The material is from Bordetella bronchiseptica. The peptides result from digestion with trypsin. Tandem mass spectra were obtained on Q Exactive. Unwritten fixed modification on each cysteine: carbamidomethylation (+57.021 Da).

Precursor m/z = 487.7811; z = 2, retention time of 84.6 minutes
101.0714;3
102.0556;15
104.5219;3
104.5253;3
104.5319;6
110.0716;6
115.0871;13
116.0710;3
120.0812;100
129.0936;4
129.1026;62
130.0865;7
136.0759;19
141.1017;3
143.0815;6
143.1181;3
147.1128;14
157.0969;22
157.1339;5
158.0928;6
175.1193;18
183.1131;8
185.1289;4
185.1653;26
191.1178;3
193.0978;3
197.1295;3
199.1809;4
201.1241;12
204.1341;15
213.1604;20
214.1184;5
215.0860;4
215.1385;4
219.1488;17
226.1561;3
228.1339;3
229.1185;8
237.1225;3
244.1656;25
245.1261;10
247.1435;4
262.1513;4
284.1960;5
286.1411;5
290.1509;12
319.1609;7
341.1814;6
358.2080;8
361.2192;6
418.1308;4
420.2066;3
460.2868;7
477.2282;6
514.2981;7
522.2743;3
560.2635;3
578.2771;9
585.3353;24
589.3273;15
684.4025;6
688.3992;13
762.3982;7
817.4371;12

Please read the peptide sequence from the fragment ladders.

Converting the precursor at m/z 487.7811 (2+) to neutral mass gives 973.548 Da.

From the C-terminus, the y series, with water plus one proton (19.018) as its origin:
y1 147.1128: +128.0950 = K
y2 204.1341: +57.0213 = G
y3 319.1609: +115.0268 = tentatively D
y4 420.2066: +101.0457 = T
y5 477.2282: +57.0216 = G
y6 578.2771: +101.0489 = T
y8 762.3982: +184.1211 = possibly A + L/I (order not shown)
Delta mass, final y ion to intact peptide (MH+): 212.16 = possibly L/I + V (order not shown)

b ladder, read from the N-terminal end, beginning with a proton (1.007):
b2 213.1604: +212.1531 = possibly L/I + V (order not shown)
b3 284.1960: +71.0356 = A

b 284.1960 plus y 578.2771 differs from the neutral mass plus two protons by 113.09 = L/I

Combined: [gap 212.1531]ALTGT[gap 115.0268]GK. These steps give only the mass of each gap. Leu and Ile weigh the same, so both are written L.

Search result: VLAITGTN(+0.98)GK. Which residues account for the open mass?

- VL: calculated 212.152, observed 212.1531
- N(+0.98): calculated 115.027, observed 115.0268
Calculated mass 973.544 Da; observed 973.548 Da.

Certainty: 99%
Fragment matches:
y1-H2O	129.1026
y1-NH3	130.0865
y1	147.1128
a2	185.1653
y2	204.1341
b2	213.1604
b3	284.1960
y3	319.1609
y4	420.2066
y5	477.2282
y6-H2O	560.2635
y6	578.2771
y8	762.3982
Probably co-isolated: AAFVAGVNPK (2+, m/z 487.28): b2 143.0815, y2 244.1656, b3 290.1509, y3 358.2080, y5 514.2981, y6 585.3353, y7 684.4025